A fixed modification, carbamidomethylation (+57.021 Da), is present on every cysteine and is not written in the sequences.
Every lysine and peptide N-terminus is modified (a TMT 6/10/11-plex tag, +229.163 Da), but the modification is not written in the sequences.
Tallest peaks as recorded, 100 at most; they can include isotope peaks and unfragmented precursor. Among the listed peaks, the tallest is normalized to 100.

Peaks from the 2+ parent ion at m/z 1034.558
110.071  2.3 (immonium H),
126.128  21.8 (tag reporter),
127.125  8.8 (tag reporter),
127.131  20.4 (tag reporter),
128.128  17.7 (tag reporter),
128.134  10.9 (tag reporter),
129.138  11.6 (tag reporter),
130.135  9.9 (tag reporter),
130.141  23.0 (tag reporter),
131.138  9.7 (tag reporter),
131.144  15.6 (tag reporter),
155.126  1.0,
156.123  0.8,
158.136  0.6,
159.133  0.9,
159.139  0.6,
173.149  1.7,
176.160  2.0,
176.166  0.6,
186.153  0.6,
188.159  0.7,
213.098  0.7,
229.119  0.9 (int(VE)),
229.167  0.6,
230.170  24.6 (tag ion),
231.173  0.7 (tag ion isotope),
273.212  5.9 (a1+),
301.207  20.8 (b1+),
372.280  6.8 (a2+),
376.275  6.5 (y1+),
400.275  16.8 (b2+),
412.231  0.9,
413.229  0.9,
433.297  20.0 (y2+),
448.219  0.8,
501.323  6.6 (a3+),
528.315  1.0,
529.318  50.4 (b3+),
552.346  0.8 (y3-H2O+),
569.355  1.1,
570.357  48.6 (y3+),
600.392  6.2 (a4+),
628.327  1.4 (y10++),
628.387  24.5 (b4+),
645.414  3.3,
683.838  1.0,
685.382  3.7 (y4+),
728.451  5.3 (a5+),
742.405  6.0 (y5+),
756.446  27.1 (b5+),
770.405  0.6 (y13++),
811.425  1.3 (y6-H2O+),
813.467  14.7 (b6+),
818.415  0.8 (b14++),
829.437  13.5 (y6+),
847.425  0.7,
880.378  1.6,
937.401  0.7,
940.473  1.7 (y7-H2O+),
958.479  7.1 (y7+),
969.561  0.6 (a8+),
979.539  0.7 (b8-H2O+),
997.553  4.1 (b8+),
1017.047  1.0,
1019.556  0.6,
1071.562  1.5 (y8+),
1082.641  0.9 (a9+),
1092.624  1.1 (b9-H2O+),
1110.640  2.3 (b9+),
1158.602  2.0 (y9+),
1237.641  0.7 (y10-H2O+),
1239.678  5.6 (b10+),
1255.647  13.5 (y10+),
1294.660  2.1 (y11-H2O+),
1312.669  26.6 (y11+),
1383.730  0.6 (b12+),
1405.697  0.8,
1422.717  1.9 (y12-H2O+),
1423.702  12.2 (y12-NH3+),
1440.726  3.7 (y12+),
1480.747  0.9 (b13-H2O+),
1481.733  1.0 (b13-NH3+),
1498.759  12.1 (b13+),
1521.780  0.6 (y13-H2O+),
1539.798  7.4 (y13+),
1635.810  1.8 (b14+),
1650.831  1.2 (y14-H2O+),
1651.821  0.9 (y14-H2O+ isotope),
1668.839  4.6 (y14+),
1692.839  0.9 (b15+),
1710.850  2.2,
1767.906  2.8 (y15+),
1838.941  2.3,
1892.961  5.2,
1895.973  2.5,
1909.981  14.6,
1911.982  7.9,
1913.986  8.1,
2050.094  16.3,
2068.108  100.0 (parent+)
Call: AVEVQGPSLESGDHGK - near certain, 99%
Formula: C83[13C]8H148N22[15N]2O30
Calculated monoisotopic mass: 2067.1002 Da
Intensity explained: 89%
From protein: Neuroblast differentiation-associated protein AHNAK (AHNAK, Q09666)
Position in protein: 288-303
Protein's organism: Homo sapiens

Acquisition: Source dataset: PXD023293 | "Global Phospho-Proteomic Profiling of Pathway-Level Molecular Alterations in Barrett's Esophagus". Origin (species): Homo sapiens. Experimental condition: material: esophageal biopsy; multiplexed: Barrett's esophagus, paired adjacent normal and non-Barrett's control biopsies. Protease used: trypsin. Instrument = Q Exactive HF-X. Fragment m/z values are singly charged equivalents where a charge could be assigned, and as recorded otherwise.